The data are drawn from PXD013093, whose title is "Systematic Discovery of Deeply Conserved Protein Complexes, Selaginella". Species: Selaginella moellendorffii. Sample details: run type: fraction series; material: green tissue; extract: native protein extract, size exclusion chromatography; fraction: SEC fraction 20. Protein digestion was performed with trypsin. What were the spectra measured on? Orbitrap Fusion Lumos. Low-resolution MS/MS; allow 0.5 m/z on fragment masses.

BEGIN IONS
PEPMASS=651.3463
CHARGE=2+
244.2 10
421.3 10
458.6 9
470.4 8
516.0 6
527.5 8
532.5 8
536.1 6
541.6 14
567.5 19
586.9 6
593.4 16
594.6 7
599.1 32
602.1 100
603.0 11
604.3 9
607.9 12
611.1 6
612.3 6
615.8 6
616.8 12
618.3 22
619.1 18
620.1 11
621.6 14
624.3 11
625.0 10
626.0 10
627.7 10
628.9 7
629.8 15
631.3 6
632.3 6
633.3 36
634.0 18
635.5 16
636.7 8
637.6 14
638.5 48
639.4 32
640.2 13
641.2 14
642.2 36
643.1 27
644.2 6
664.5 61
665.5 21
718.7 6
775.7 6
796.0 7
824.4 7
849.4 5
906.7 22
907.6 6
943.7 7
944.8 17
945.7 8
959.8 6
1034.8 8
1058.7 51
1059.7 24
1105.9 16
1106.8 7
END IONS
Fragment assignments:
| m/z | ion |
|---|---|
| 244.2 | y_2 |
| 470.4 | y_4 |
| 567.5 | y_5 |
| 602.1 | y_11++ |
| 638.5 | b_6 |
| 642.2 | parent-H2O++ |
| 664.5 | y_6 |
| 665.5 | y_6 isotope |
| 718.7 | b_7-NH3 |
| 775.7 | y_7-NH3 |
| 906.7 | y_8 |
| 907.6 | y_8 isotope |
| 1034.8 | y_9 |
| 1058.7 | b_10 |
| 1059.7 | b_10 isotope |
Leading candidate: VPAQNQPPPEPK (near certain, 99%)
Mods: none
Mass error: +0.4 ppm
Cleavages seen: 7 of 11
Protein match: Tetraspanin family protein (SELMODRAFT_172827, D8RMW5)
Residues: 265-276